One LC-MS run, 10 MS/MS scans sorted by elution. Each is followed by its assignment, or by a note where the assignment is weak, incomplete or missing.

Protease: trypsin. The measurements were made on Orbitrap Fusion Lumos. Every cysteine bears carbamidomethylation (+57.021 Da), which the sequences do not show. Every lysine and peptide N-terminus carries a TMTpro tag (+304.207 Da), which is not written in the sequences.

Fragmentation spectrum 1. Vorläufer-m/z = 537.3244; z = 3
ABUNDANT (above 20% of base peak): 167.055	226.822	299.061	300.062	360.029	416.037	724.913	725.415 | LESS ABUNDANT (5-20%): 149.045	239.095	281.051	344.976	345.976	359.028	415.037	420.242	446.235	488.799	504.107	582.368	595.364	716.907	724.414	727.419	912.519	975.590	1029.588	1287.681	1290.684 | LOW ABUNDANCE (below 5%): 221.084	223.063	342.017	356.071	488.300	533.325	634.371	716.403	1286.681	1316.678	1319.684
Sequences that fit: {"DLTPKPSSR at M+1": "low"}
Ion assignments: 420.242 -> b1, 446.235 -> y4, 488.300 -> y6^2, 488.799 -> y6^2 iso1, 533.325 -> b2, 582.368 -> b5^2, 595.364 -> y8^2, 634.371 -> b3, 975.590 -> y6

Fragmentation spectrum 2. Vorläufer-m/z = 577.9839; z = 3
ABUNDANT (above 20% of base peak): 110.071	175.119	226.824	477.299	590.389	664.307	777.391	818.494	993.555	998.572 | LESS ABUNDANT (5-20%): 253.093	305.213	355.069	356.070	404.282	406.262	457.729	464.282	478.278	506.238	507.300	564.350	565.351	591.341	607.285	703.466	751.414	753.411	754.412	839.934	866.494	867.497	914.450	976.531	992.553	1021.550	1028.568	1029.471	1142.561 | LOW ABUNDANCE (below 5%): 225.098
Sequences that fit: {"TALIDHLGTMAER": "moderate"}
Ion assignments: 110.071 -> imm(H), 175.119 -> y1, 225.098 -> internal DH-28, 253.093 -> internal DH, 305.213 -> tag ion, 406.262 -> b1, 457.729 -> y8^2, 477.299 -> b2, 478.278 -> b6^2, 506.238 -> y4, 607.285 -> y5, 664.307 -> y6, 703.466 -> b4, 777.391 -> y7, 818.494 -> b5, 914.450 -> y8, 1029.471 -> y9, 1142.561 -> y10

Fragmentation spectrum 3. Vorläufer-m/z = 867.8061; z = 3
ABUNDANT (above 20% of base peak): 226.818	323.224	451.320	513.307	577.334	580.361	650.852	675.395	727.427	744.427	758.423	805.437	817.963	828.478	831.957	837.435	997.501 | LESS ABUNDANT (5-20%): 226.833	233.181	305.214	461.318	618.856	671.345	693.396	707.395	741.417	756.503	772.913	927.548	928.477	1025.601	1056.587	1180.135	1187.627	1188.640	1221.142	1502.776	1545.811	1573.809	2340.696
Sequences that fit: {"RPVVPGDQM[Oxidation]IMEVTFEK at M+1": "very high"}
Ion assignments: 305.214 -> tag ion, 451.320 -> y1, 461.318 -> b1, 513.307 -> b7^2, 577.334 -> b8^2, 580.361 -> y2, 650.852 -> b9^2, 707.395 -> b10^2, 727.427 -> y3, 756.503 -> b4, 772.913 -> b11^2, 828.478 -> y4, 837.435 -> b12^2, 927.548 -> y5, 1025.601 -> b7, 1056.587 -> y6, 1187.627 -> y7, 1188.640 -> y7 iso1

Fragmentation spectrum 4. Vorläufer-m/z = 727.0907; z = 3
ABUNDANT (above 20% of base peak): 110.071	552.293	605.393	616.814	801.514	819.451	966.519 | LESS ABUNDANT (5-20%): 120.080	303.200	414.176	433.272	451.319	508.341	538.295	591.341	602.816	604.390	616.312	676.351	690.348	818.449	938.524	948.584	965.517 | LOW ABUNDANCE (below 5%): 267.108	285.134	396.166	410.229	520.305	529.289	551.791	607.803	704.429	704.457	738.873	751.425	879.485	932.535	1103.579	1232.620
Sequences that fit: {"IESGQIVGLVGAN[Deamidated]GAGK": "moderate"}
Ion assignments: 451.319 -> y1, 508.341 -> y2, 751.425 -> y5, 819.451 -> b5, 879.485 -> y7, 932.535 -> b6

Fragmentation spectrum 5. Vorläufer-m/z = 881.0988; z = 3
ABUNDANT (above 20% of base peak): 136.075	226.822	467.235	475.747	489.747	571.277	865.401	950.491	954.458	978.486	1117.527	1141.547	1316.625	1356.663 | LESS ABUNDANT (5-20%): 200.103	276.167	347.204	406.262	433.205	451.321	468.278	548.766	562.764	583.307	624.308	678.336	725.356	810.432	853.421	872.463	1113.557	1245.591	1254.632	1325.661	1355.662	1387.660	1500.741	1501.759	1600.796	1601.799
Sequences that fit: {"YDAN[Ammonia-loss]NIYLAAQYTQTYNATR": "very low", "YDANN[Ammonia-loss]IYLAAQYTQTYNATR": "very low"}
Ion assignments (top candidate): 136.075 -> imm(Y), 200.103 -> internal AQ, 276.167 -> y2, 347.204 -> y3, 468.278 -> b1, 583.307 -> b2, 624.308 -> y5, 725.356 -> y6, 853.421 -> y7, 865.401 -> b5, 950.491 -> a6, 954.458 -> y8, 978.486 -> b6, 1113.557 -> a7, 1117.527 -> y9, 1141.547 -> b7, 1245.591 -> y10, 1254.632 -> b8, 1316.625 -> y11, 1325.661 -> b9, 1387.660 -> y12, 1500.741 -> y13

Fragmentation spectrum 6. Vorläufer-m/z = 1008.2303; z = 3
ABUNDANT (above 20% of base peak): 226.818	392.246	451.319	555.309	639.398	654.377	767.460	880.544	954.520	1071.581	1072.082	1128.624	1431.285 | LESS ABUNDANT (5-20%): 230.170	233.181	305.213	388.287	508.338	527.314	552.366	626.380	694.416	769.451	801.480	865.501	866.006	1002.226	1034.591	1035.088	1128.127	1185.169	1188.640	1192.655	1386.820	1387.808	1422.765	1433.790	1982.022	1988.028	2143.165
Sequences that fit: {"SYVILPEADETLKWESTK at M+1": "high"}
Ion assignments: 305.213 -> tag ion, 392.246 -> b1, 451.319 -> y1, 527.314 -> a2, 552.366 -> y2, 555.309 -> b2, 626.380 -> a3, 639.398 -> y3, 654.377 -> b3, 767.460 -> b4, 865.501 -> y9^2, 866.006 -> y9^2 iso1, 880.544 -> b5, 954.520 -> y5, 1002.226 -> p-17^3, 1034.591 -> b13^2, 1035.088 -> b13^2 iso1, 1071.581 -> y13^2, 1072.082 -> y13^2 iso1, 1128.127 -> y14^2, 1128.624 -> y14^2 iso1, 1386.820 -> y6

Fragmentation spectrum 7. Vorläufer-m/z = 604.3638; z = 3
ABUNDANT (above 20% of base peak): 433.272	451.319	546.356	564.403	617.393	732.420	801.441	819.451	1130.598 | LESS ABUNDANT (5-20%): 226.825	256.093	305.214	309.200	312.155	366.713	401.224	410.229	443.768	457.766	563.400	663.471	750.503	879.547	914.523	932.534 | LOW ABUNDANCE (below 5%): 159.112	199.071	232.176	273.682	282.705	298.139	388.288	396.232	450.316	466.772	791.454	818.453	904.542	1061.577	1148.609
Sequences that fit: {"QLADSLESVLK": "very high"}
Ion assignments: 282.705 -> y2^2, 305.214 -> tag ion, 433.272 -> b1, 451.319 -> y1, 546.356 -> b2, 564.403 -> y2, 617.393 -> b3, 663.471 -> y3, 732.420 -> b4, 750.503 -> y4, 791.454 -> a5, 801.441 -> b5-18, 819.451 -> b5, 879.547 -> y5, 904.542 -> a6, 914.523 -> b6-18, 932.534 -> b6, 1061.577 -> b7, 1130.598 -> b8-18, 1148.609 -> b8

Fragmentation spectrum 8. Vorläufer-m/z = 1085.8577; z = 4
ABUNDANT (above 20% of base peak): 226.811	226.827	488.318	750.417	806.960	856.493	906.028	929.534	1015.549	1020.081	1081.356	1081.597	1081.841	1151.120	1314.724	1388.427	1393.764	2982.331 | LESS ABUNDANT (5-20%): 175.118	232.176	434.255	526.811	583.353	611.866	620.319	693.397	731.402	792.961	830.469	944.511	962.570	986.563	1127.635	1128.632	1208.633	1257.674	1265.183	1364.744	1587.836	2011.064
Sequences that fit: {"EADKLGYNLVVLDSQNNPAKELANVQDLTVR at M+1": "very high"}
Ion assignments: 175.118 -> y1, 434.255 -> b1, 488.318 -> y4, 526.811 -> b4^2, 583.353 -> b5^2, 611.866 -> b6^2, 620.319 -> b3, 693.397 -> b7^2, 731.402 -> y6, 750.417 -> b8^2, 806.960 -> b9^2, 830.469 -> y7, 856.493 -> b10^2, 906.028 -> b11^2, 929.534 -> y14^2, 944.511 -> y8, 962.570 -> b12^2, 986.563 -> y15^2, 1015.549 -> y9, 1020.081 -> b13^2, 1081.356 -> p-17^4, 1127.635 -> b15^2, 1128.632 -> y10, 1151.120 -> y18^2, 1208.633 -> y19^2, 1257.674 -> y11, 1265.183 -> y20^2

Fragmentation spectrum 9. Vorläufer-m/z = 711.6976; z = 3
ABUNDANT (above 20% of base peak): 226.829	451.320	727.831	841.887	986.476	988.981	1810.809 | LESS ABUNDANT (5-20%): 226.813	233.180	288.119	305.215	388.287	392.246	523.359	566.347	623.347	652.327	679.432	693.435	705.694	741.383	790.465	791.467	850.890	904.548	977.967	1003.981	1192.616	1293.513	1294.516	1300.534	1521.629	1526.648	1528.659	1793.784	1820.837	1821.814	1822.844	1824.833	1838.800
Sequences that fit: {"SMEAFAAFASDLDK, carrying a sodium ion in place of a proton (+21.982 Da) at an undetermined site": "low"}
Ion assignments: 305.215 -> tag ion, 392.246 -> b1, 451.320 -> y1, 566.347 -> y2, 652.327 -> b3, 679.432 -> y3, 705.694 -> p-18^3, 741.383 -> y11^2, 1192.616 -> y8

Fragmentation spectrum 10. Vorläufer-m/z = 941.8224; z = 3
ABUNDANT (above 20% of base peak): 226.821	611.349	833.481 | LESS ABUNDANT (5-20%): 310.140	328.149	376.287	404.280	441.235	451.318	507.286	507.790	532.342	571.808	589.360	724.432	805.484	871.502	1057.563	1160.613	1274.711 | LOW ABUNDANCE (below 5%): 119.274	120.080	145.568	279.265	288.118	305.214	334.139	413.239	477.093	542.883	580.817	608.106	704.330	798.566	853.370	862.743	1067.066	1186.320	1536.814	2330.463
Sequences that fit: {"VGAGPFPTELFDETGEFLCK at M+1": "very high"}
Ion assignments: 120.080 -> imm(F), 288.118 -> internal ETG, 305.214 -> tag ion, 310.140 -> internal PTE-18, 328.149 -> internal PTE, 334.139 -> internal GEF, 376.287 -> a1, 404.280 -> b1, 441.235 -> internal PTEL, 451.318 -> y1, 532.342 -> b3, 589.360 -> b4, 611.349 -> y2, 724.432 -> y3, 805.484 -> a6, 833.481 -> b6, 871.502 -> y4, 1057.563 -> y6, 1160.613 -> b9